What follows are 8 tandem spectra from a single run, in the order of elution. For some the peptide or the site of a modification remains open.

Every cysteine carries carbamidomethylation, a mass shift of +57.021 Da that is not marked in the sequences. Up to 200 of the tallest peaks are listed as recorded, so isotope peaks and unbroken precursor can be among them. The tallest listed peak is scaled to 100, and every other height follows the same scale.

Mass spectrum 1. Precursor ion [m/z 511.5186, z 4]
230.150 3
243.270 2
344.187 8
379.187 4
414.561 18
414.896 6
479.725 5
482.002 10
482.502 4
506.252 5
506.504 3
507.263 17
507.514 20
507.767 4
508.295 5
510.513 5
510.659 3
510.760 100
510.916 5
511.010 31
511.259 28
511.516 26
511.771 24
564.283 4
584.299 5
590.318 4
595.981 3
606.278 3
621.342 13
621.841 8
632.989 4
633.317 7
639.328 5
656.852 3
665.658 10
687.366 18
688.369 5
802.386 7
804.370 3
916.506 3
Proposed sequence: KESKEEAPEVTKPSQVEK (0.90)
Elemental formula: C87H147N23O33
Assignments: y_5 = 590.32, y_6 +P = 687.37, y_6++ = 344.19, y_8 +TK = 916.51, y_9++ +V = 508.30, y_11++ +PE = 621.34, y_11+++ = 414.56, y_12++ +A = 656.85, y_16+++ = 595.98, b_7 = 802.39, b_10++ +PEV = 564.28, b_17+++ = 632.99, b_5-H2O = 584.30, a_2 = 230.15, precursor-NH3++++ = 507.26, y_11+++ isotope = 414.90, precursor-NH3++++ isotope = 507.51, precursor-NH3++++ 2nd isotope = 507.77, y_11++ isotope = 621.84, y_6 isotope = 688.37

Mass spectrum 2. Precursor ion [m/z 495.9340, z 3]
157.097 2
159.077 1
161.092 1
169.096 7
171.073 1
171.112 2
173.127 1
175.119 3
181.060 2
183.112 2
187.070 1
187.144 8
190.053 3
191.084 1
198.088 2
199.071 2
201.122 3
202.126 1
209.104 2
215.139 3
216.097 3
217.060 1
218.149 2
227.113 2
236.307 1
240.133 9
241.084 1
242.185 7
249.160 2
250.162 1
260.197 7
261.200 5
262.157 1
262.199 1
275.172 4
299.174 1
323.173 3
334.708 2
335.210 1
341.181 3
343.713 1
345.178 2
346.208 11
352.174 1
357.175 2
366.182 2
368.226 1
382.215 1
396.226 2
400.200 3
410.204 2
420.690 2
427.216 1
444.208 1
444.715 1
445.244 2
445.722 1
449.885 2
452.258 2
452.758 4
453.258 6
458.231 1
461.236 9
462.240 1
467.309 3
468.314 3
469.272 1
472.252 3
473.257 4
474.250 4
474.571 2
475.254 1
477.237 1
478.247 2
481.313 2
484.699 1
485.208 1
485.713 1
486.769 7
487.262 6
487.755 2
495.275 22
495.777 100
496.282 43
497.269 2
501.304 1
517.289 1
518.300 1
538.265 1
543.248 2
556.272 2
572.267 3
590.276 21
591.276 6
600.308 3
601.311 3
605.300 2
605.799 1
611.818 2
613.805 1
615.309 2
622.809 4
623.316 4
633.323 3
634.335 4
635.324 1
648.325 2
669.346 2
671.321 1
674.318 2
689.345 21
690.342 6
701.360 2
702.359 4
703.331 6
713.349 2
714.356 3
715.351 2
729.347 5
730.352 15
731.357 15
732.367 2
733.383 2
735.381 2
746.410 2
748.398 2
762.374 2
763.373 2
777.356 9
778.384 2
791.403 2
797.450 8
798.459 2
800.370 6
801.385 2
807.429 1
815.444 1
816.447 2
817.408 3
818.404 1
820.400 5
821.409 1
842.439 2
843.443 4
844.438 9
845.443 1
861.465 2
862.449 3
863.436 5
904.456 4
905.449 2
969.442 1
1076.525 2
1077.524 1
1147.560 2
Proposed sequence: IKPAATSQVEDAGAK (0.99)
Elemental formula: C63H108N18O23
Assignments: y_2 +AK = 218.15, y_3 +G = 275.17, y_4 +A = 346.21, y_5 +D = 461.24, y_6 +E = 590.28, y_7 +V = 689.35, y_7++ = 345.18, y_8 +Q = 817.41, y_11 +ATS = 1076.53, y_12 +A = 1147.56, y_13++ +P = 622.81, b_2 +IK = 242.19, b_5 +PAA = 481.31, b_8 +TSQ = 797.45, y_2-NH3 = 201.12, y_5-NH3 = 444.21, y_6-H2O = 572.27, y_8-NH3 = 800.37, y_8-H2O++ = 400.20, y_13-H2O++ = 613.81, internal-PAA = 240.13, internal-PAAT = 341.18, internal-QVE = 357.18, internal-KPAA = 368.23, internal-PAATSQ = 556.27, y_2-NH3 isotope = 202.13, y_5 isotope = 462.24, y_6 isotope = 591.28, y_13++ isotope = 623.32, y_7 isotope = 690.34, b_8 isotope = 798.46, y_8 isotope = 818.40, y_11 isotope = 1077.52

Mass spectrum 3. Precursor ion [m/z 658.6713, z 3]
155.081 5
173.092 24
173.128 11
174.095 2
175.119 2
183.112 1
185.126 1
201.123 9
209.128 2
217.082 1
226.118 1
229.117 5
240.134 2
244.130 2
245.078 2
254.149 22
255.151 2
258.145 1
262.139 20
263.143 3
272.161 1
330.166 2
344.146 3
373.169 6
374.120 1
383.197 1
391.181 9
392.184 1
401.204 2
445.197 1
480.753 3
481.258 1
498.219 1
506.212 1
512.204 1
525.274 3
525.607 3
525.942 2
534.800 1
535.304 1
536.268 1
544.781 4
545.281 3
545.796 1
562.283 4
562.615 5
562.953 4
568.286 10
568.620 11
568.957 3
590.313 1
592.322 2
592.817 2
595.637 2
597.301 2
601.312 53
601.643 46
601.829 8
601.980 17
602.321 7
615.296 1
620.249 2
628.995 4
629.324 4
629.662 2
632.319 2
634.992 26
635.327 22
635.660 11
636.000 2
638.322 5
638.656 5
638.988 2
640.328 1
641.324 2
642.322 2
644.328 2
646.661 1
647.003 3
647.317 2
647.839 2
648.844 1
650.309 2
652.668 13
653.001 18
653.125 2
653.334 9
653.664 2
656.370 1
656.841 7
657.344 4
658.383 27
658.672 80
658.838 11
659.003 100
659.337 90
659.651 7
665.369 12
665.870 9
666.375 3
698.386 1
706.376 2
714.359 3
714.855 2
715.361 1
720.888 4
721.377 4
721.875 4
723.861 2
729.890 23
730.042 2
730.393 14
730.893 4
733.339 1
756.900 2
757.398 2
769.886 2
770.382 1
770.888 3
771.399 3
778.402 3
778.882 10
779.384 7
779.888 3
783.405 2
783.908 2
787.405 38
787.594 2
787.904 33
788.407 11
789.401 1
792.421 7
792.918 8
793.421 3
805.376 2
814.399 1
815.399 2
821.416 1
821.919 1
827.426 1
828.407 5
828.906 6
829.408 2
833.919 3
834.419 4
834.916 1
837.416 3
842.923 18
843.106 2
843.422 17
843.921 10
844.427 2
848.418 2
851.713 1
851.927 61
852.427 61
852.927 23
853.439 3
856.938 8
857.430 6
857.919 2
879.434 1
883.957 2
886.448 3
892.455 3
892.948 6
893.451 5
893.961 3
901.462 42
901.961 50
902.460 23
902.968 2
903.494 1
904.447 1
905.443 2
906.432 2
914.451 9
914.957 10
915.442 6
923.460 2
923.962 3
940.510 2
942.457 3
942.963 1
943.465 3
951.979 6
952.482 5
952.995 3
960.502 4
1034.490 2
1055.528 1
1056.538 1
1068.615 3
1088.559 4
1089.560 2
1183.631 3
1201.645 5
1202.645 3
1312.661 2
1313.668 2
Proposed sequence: TAAQIVTEQQLELMQDR (0.65)
Assignments: y_1 +R = 175.12, y_7 = 904.45, y_15++ = 901.46, y_15+++ = 601.31, b_2 +TA = 173.09, b_3 +A = 244.13, b_11 = 1183.63, y_7-H2O = 886.45, y_14-H2O++ = 856.94, y_15-H2O++ = 892.46, y_15-NH3++ = 892.95, b_2-H2O = 155.08, b_3-H2O = 226.12, precursor-H2O+++ = 652.67, precursor-NH3+++ = 653.00, precursor+++ = 658.67, internal-VTE = 330.17, b_2 isotope = 174.10, y_15+++ isotope = 601.64, y_15+++ 2nd isotope = 601.98, precursor-NH3+++ isotope = 653.33, precursor-NH3+++ 2nd isotope = 653.66, precursor+++ isotope = 659.00, precursor+++ 2nd isotope = 659.34, y_15-NH3++ isotope = 893.45, y_15++ isotope = 901.96, y_15++ 2nd isotope = 902.46, y_15++ 3rd isotope = 902.97

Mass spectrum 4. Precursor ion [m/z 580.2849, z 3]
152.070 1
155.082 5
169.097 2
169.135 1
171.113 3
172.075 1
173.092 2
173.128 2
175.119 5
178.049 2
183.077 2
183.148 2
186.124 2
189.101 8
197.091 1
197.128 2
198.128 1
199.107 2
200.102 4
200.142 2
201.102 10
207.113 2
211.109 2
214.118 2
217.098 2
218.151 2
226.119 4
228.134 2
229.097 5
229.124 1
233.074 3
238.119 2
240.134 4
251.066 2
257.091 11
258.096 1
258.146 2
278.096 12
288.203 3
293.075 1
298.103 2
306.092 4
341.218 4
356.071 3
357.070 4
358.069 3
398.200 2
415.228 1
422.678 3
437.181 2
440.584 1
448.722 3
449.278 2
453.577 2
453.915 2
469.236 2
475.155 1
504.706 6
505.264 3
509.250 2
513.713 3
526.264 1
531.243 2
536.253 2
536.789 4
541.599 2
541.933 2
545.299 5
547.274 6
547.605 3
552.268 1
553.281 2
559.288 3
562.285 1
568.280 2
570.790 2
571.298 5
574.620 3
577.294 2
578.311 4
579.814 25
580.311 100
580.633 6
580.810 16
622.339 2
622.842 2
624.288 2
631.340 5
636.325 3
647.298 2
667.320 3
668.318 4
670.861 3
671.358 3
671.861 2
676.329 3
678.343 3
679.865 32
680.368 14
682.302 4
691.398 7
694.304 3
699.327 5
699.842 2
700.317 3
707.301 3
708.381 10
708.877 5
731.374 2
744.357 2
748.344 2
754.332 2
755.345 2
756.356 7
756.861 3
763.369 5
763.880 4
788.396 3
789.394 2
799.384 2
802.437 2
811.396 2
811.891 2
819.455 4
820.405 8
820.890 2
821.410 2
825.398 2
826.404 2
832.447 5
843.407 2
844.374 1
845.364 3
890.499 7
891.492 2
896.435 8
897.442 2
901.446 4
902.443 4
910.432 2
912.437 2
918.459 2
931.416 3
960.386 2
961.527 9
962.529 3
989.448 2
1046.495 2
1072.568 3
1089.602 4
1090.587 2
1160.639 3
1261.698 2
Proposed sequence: VNKDEEKPVQMM[Oxidation]FK (0.55); else VNKDEEKPVQM[Oxidation]MFK (0.35)
Localization is not certain.
Assignments, taking the likeliest candidate: y_5 = 700.32, y_6 +V = 799.38, y_7 +P = 896.44, y_7++ = 448.72, y_9++ +EK = 577.29, y_11++ +DE = 699.33, y_12++ +K = 763.37, y_12+++ = 509.25, y_13++ +N = 820.41, b_2 +VN = 214.12, b_4++ +KD = 229.12, b_7 +EEK = 843.41, y_12-CH4SO++ = 731.37, y_13-CH4SO++ = 788.40, y_13-H2O++ = 811.40, b_2-NH3 = 197.09, b_5-H2O = 568.28, b_7-H2O = 825.40, a_2 = 186.12, precursor-NH3+++ = 574.62, y_13-H2O++ isotope = 811.89, b_7-H2O isotope = 826.40, y_7 isotope = 897.44

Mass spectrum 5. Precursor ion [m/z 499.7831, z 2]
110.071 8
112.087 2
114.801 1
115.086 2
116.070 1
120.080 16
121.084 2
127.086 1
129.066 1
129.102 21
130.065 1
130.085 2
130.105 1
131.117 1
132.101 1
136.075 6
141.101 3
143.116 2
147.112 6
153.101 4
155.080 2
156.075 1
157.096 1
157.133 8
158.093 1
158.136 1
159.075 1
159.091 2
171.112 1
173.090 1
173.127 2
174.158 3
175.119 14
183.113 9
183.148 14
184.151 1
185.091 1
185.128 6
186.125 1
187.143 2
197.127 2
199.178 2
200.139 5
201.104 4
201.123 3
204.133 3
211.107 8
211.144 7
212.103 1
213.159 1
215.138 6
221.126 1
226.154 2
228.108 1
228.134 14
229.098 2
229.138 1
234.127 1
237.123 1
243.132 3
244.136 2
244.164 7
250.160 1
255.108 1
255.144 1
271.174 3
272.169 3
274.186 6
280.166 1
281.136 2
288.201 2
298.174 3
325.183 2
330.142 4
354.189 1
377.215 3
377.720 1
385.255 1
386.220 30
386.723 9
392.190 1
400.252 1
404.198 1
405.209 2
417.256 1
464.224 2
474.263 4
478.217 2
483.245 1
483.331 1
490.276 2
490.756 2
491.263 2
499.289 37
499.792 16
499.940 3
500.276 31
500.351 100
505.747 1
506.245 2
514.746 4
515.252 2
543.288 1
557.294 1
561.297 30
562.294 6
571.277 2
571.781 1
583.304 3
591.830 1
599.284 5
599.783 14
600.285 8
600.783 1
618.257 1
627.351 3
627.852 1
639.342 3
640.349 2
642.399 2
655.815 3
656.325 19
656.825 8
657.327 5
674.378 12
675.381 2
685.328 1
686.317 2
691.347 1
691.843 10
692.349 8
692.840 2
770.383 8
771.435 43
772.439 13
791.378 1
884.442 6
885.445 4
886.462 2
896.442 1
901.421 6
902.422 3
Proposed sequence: LNPLSAEVR (0.99)
Elemental formula: C43H75N13O14
Assignments: y_1 +R = 175.12, y_2 +V = 274.19, y_4 +AE = 474.26, y_5 +S = 561.30, y_6 +L = 674.38, y_7 +P = 771.44, y_7++ = 386.22, b_2 +LN = 228.13, b_3 +P = 325.18, y_1-NH3 = 158.09, y_5-H2O = 543.29, y_7-H2O++ = 377.22, b_2-NH3 = 211.11, a_2 = 200.14, internal-PLS-H2O = 280.17, internal-PLS = 298.17, Imm-R-NH3 = 112.09, b_2 isotope = 229.14, y_7-H2O++ isotope = 377.72, y_7++ isotope = 386.72, y_6 isotope = 675.38, y_7 isotope = 772.44

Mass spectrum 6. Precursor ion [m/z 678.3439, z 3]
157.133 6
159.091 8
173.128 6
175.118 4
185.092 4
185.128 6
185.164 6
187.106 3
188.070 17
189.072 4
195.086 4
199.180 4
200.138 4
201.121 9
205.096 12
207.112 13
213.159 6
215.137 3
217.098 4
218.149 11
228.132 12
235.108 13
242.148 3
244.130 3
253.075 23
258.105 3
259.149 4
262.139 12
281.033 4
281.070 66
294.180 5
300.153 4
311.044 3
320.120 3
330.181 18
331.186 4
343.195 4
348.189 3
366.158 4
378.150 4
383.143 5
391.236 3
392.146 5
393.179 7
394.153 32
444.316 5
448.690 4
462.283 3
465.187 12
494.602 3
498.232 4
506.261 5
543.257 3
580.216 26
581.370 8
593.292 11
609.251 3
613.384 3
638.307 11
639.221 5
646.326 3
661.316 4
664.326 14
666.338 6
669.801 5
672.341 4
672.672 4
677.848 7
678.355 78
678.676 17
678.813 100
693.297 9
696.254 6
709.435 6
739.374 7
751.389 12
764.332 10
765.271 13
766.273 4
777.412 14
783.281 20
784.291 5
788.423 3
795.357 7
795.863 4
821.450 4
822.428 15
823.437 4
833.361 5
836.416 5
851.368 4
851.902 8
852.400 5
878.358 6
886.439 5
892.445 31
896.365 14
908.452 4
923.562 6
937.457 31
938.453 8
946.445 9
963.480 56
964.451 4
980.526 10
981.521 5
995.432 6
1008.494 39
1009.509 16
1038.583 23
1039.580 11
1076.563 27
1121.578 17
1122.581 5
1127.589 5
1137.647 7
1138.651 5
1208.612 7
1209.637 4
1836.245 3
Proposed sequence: HGDDVDGSLVDTLQHLIAK (0.99)
Elemental formula: C87H141N25O31
Assignments: y_2 +AK = 218.15, y_4 +LI = 444.32, y_5 +H = 581.37, y_6 +Q = 709.44, y_8 +TL = 923.56, y_8++ = 462.28, y_9 +D = 1038.58, y_10 +V = 1137.65, b_2 +HG = 195.09, b_6 = 639.22, b_6++ = 320.12, b_7 +G = 696.25, b_8 +S = 783.28, b_8++ = 392.15, b_9 +L = 896.37, b_9++ = 448.69, b_10 +V = 995.43, b_10++ = 498.23, b_15++ = 795.36, b_16++ +L = 851.90, b_17++ +I = 908.45, y_2-H2O = 200.14, y_2-NH3 = 201.12, b_8-H2O = 765.27, b_8-H2O++ = 383.14, b_9-H2O = 878.36, precursor-H2O+++ = 672.34, precursor-H2O+++ isotope = 672.67, b_8-H2O isotope = 766.27, b_8 isotope = 784.29, b_15++ isotope = 795.86, b_16++ isotope = 852.40, y_9 isotope = 1039.58, y_10 isotope = 1138.65

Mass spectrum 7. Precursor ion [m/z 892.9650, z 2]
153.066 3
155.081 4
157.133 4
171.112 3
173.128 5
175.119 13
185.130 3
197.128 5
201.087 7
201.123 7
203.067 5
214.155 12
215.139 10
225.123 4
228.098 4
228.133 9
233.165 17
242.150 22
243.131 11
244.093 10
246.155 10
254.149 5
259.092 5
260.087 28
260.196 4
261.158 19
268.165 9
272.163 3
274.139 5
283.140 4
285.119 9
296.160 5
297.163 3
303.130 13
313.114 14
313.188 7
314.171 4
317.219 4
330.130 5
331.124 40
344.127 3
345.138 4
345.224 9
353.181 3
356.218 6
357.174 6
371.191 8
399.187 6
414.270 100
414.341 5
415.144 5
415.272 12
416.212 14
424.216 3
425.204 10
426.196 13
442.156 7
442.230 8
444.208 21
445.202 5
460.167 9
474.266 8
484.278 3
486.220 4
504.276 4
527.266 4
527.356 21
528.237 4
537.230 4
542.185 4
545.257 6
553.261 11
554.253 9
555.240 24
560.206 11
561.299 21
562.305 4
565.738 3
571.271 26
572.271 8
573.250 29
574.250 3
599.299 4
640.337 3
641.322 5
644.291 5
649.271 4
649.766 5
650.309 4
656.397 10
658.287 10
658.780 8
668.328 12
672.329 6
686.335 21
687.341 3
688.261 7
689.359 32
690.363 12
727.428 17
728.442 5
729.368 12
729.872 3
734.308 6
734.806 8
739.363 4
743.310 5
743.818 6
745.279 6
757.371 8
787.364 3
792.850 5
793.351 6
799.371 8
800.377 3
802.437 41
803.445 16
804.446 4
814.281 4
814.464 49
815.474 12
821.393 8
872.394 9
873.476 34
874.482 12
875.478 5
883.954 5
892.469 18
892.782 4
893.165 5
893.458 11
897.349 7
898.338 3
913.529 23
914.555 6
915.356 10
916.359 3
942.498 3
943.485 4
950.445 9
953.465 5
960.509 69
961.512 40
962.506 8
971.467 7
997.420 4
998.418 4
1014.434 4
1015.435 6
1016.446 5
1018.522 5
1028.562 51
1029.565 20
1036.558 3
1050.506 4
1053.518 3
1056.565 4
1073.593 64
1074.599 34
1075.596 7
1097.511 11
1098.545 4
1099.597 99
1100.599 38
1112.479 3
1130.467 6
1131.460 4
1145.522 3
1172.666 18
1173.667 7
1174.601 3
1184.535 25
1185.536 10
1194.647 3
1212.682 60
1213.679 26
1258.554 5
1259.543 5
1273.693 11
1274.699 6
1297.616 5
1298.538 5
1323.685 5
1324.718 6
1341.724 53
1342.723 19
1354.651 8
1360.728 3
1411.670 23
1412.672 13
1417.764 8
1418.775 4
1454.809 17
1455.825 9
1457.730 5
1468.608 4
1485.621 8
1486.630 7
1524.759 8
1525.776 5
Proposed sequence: SDGALELADVSAELPGLK (0.99)
Elemental formula: C77H129N19O29
Assignments: y_2 +LK = 260.20, y_3 +G = 317.22, y_4 +P = 414.27, y_5 +L = 527.36, y_6 +E = 656.40, y_7 +A = 727.43, y_8 +S = 814.46, y_9 +V = 913.53, y_10 +D = 1028.56, y_11 +A = 1099.60, y_12 +L = 1212.68, y_13 +E = 1341.72, y_14 +L = 1454.81, b_2 +SD = 203.07, b_3 +G = 260.09, b_4 +A = 331.12, b_5 +L = 444.21, b_6 +E = 573.25, b_7 +L = 686.34, b_8 +A = 757.37, b_9 +D = 872.39, b_10 +V = 971.47, b_4-H2O = 313.11, b_5-H2O = 426.20, b_6-H2O = 555.24, b_7-H2O = 668.33, b_8-H2O = 739.36, a_4 = 303.13, a_5 = 416.21, a_6 = 545.26, precursor-H2O++ = 883.95, internal-PG = 155.08, internal-AL-CO = 157.13, internal-GL = 171.11, internal-AL = 185.13, internal-AE = 201.09, internal-LE-CO = 215.14, internal-LE-H2O = 225.12, internal-LE = 243.13, internal-DGA = 244.09, internal-LPG = 268.17, internal-ALE-H2O = 296.16, internal-ALE = 314.17, internal-LEL = 356.22, internal-DGAL = 357.17, internal-GALE = 371.19, y_4 isotope = 415.27, b_6 isotope = 574.25, b_7 isotope = 687.34, y_8 isotope = 815.47, y_10 isotope = 1029.57, y_11 isotope = 1100.60, y_12 isotope = 1213.68, y_13 isotope = 1342.72, y_14 isotope = 1455.83
Probable second peptide in the scan: QLAEEPMDTDQGSTVLSAIQSEVAR, charge 3, m/z 892.43; its peaks: y_1 = 175.12, b_2 = 242.15, y_2 = 246.16, b_3 = 313.19, y_3 = 345.22, b_4 = 442.23, y_4 = 474.27, y_5 = 561.30, b_5 = 571.27, y_6 = 689.36, y_7 = 802.44, y_8 = 873.48, y_9 = 960.51, b_9 = 1015.44, y_10 = 1073.59, b_10 = 1130.47, y_11 = 1172.67, y_14 = 1417.76

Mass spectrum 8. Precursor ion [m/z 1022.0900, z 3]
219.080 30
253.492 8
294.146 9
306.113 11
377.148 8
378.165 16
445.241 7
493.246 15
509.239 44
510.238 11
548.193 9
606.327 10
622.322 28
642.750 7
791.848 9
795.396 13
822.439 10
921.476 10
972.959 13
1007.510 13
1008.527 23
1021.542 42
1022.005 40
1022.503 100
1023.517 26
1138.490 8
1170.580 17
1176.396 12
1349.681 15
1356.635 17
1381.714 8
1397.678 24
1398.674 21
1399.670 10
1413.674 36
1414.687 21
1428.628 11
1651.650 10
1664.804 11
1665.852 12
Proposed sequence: M[Oxidation]ASPDGYDCYFDNVGGEFSNTVISQM[Oxidation]K (0.90)
Elemental formula: C130H190N32O48S3
Assignments: y_2 +M[Oxidation]K = 294.15, y_4 +SQ = 509.24, y_5 +I = 622.32, y_7 +TV = 822.44, y_10 +FSN = 1170.58, y_12 +GE = 1356.64, y_13 +G = 1413.67, b_2 +M[Oxidation]A = 219.08, b_3 +S = 306.11, b_10 = 1176.40, y_4-CH4SO = 445.24, internal-FDN = 377.15, y_4 isotope = 510.24, y_13 isotope = 1414.69

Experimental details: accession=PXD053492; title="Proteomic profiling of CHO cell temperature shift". The sample analysed here came from Cricetulus griseus. Conditions of this sample: strain: CHO-K1 (monoclonal antibody producing); material: cells; medium: SFM-II; treatment: 37 °C (no shift). Protein cleavage by trypsin. The instrument was Orbitrap Eclipse, and the fragmentation method was HCD.